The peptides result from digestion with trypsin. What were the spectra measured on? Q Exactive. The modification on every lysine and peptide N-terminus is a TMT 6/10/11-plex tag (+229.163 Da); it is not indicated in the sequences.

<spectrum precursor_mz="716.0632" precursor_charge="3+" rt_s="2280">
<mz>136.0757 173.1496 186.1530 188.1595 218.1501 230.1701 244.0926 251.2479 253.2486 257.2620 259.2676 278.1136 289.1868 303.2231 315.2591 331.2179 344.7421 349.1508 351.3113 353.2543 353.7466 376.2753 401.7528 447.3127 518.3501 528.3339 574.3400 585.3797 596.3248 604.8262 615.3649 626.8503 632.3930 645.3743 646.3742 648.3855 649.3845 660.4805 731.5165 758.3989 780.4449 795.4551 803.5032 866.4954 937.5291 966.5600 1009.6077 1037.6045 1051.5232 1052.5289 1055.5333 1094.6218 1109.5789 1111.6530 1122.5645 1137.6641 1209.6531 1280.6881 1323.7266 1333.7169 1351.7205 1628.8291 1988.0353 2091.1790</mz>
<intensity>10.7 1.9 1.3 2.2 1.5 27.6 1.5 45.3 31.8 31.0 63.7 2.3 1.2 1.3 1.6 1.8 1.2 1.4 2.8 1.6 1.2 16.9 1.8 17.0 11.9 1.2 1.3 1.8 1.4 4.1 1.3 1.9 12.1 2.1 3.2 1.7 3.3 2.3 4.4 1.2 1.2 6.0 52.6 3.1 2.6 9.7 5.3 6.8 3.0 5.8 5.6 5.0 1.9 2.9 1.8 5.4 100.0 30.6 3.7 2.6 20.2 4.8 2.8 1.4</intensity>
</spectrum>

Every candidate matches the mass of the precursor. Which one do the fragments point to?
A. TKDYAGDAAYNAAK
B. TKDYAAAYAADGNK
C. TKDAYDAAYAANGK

It's A: TKDYAGDAAYNAAK.

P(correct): 0.99
Annotation:
  376.2753 y1 +K
  447.3127 y2 +A
  518.3501 y3 +A
  632.3930 y4 +N
  795.4551 y5 +Y
  866.4954 y6 +A
  937.5291 y7 +A
  1109.5789 y9 +GD
  331.2179 b1 +T
  344.7421 b2 2+ +K
  803.5032 b3 +D
  966.5600 b4 +Y
  1037.6045 b5 +A
  1094.6218 b6 +G
  1209.6531 b7 +D
  1280.6881 b8 +A
  1351.7205 b9 +A
  1628.8291 b11 +YN
  615.3649 y4-NH3
  596.3248 b7-H2O 2+
  1333.7169 b9-H2O
  303.2231 a1
  660.4805 a2
  1009.6077 a5
  1323.7266 a9
  244.0926 int. AGD
  278.1136 int. YN
  349.1508 int. AYN
  136.0757 imm(Y)
  230.1701 cleaved tag